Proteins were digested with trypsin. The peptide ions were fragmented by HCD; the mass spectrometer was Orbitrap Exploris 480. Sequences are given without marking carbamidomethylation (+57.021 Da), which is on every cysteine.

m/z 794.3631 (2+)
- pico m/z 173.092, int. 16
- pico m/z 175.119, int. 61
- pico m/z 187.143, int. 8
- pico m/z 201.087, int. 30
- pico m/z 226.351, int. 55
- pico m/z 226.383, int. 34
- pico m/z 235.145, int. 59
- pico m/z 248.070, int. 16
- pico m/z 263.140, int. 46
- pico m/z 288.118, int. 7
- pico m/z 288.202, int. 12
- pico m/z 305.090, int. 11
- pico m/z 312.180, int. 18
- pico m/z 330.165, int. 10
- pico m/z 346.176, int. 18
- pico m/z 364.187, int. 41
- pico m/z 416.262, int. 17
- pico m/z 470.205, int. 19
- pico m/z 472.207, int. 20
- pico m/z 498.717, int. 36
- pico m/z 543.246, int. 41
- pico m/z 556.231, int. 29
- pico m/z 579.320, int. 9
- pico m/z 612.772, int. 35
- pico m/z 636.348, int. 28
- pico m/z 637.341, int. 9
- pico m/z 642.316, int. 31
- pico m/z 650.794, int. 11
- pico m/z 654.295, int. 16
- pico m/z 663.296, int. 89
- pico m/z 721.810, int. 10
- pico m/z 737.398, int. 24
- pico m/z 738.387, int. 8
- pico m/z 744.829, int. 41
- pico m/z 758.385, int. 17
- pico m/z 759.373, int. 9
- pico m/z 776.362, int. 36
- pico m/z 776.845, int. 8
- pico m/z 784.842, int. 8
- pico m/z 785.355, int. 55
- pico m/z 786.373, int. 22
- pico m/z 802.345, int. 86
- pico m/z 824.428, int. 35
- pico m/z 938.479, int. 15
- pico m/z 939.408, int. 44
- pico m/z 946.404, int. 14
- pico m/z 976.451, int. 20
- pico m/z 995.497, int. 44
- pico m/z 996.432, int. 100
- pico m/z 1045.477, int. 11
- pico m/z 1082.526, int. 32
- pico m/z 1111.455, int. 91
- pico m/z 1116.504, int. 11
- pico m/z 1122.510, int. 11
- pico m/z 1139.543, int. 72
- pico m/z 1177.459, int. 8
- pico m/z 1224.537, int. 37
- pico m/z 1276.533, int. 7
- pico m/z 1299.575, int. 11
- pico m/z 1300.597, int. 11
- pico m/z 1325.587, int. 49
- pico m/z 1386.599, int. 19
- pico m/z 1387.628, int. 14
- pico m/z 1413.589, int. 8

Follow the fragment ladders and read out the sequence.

The precursor has m/z 794.3631 and charge 2+, which gives a neutral mass of 1586.712 Da.

The y series goes from the C-terminus, and its starting value is water plus a proton (19.018):
y1 175.119: +156.101 = R
y2 312.180: +137.061 = H
y3 472.207: +160.027 = C(+57.02)
y4 543.246: +71.039 = A
y5 642.316: +99.070 = V
y6 802.345: +160.029 = C(+57.02)
y7 939.408: +137.063 = H
y8 996.432: +57.024 = G
y9 1111.455: +115.023 = D
y10 1224.537: +113.082 = L/I
y11 1325.587: +101.050 = T
Difference between MH+ and the last y ion: 262.13 = perhaps V + Y (order unknown)

b ions, from the N-terminus, starting at a proton (1.007):
b2 263.140: +262.133 = perhaps V + Y (order unknown)
b3 364.187: +101.047 = T
b? 786.373: +422.186 = an unread stretch
b? 946.404: +160.031 = C(+57.02)
b? 1045.477: +99.073 = V
b? 1116.504: +71.027 = A
b? 1276.533: +160.029 = C(+57.02)
From the final b ion to the whole peptide (MH+ minus water): 293.18 = perhaps H + R (order unknown)

So far the sequence reads [262.133 Da]TLDGHCVACHR, with masses in place of the unread parts. L is written for L/I.

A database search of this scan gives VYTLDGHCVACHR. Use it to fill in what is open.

Gap 262.133 -> VY (262.132)
Its calculated mass is 1586.708 Da, and the precursor gives 1586.712.

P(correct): 99%
Identified fragments: y1 (175.119), a2 (235.145), b2 (263.140), y2 (312.180), int TLD (330.165), b3-H2O (346.176), b3 (364.187), y7^2+ (470.205), y3 (472.207), y8^2+ (498.717), y4 (543.246), y9^2+ (556.231), y10^2+ (612.772), y5 (642.316), y11-H2O^2+ (654.295), y11^2+ (663.296), y12^2+ (744.829), a7 (758.385), prec-H2O^2+ (785.355), b7 (786.373), y6 (802.345), y7 (939.408), b8 (946.404), y8 (996.432), b9 (1045.477), y9 (1111.455), b10 (1116.504), y10 (1224.537), b11 (1276.533), y11 (1325.587)